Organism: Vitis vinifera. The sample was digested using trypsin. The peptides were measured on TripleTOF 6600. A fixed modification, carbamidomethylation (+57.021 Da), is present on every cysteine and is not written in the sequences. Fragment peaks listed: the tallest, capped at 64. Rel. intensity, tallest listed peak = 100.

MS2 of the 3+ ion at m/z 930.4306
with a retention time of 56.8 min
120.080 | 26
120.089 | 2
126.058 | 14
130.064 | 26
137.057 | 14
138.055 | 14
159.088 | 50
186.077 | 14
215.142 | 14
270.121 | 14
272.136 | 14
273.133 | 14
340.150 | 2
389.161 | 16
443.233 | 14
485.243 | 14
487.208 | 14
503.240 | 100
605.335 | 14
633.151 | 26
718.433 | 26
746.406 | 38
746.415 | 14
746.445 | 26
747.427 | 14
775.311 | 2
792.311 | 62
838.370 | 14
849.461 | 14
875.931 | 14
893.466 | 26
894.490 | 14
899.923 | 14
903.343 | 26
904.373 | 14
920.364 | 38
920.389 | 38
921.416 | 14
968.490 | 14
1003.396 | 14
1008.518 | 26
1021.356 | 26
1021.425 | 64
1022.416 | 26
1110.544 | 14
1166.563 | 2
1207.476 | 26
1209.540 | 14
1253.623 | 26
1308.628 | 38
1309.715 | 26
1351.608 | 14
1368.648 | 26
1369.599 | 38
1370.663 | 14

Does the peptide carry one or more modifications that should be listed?
No, none to report.

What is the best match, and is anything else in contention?
RDLTFIFDTGSDLTWTQCEPCAR
Match confidence: confident, 99%
Lower-ranked matches: n/a

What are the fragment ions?
m/z 120.080: Imm-F
m/z 215.142: int(LT)
m/z 272.136: b2
m/z 389.161: y3-NH3
m/z 503.240: y4
m/z 718.433: a6
m/z 746.415: b6
m/z 775.311: y6-NH3
m/z 792.311: y6
m/z 875.931: b15-H2O^2
m/z 893.466: b7
m/z 903.343: y7-NH3
m/z 920.364: y7
m/z 1003.396: y8-H2O
m/z 1008.518: b8
m/z 1021.425: y8
m/z 1022.416: y17^2
m/z 1166.563: b10
m/z 1207.476: y9
m/z 1253.623: b11
m/z 1351.608: b12-NH3
m/z 1368.648: b12

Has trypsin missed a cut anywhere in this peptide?
Cleavage did not occur after R1; the total is 1.

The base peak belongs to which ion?
Assignment for m/z 503.240: y4, i.e. the last 4 residues (PCAR), charge 1+.